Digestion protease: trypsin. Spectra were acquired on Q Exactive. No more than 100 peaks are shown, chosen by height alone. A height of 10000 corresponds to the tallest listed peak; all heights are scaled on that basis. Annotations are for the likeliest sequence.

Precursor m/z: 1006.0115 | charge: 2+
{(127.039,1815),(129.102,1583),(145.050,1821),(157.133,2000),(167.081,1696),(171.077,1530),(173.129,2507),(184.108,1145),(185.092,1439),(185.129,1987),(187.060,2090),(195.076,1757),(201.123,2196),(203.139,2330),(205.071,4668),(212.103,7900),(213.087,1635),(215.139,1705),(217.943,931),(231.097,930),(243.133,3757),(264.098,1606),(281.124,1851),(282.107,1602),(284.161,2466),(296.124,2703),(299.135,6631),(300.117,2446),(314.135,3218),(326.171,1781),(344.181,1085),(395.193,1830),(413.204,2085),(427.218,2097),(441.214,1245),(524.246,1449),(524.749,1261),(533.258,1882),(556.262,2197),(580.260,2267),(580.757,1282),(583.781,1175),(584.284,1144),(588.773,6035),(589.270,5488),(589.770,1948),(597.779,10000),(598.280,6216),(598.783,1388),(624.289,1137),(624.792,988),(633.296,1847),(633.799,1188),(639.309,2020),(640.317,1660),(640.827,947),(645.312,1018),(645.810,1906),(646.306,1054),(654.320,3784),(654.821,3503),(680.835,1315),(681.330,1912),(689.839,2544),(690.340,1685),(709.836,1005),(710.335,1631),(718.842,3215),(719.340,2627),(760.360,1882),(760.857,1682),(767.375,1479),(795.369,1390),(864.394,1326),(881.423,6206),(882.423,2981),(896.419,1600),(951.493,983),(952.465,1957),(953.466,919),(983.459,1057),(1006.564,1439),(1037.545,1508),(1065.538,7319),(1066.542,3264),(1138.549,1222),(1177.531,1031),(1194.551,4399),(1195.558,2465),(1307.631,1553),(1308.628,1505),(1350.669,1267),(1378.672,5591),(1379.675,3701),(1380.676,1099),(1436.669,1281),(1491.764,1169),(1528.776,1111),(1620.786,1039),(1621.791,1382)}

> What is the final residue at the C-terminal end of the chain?
Alanine (A)

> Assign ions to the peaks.
203.139	y2
1528.776	y14
185.129	b2
951.493	b9
1065.538	b10
1378.672	b13
689.839	b13++
1491.764	b14
1620.786	b15
680.835	b13-H2O++
681.330	b13-NH3++
896.419	b17-NH3++
952.465	b18-H2O++
157.133	a2
1037.545	a10
1350.669	a13
690.340	b13++ M+1
1066.542	b10 M+1
1379.675	b13 M+1
1380.676	b13 M+2
1621.791	b15 M+1

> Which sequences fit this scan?
IAPNSPSRQNPSEIETSIA
Conf.: 0.98
Next best: none close

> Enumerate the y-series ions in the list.
y2 and y14.

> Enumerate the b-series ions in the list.
b2, b9, b10, b13, b14 and b15.

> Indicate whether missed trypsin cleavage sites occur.
missed=1; after R8.

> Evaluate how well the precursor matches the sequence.
The computed m/z is 1006.0082; the error is therefore +3.3 ppm.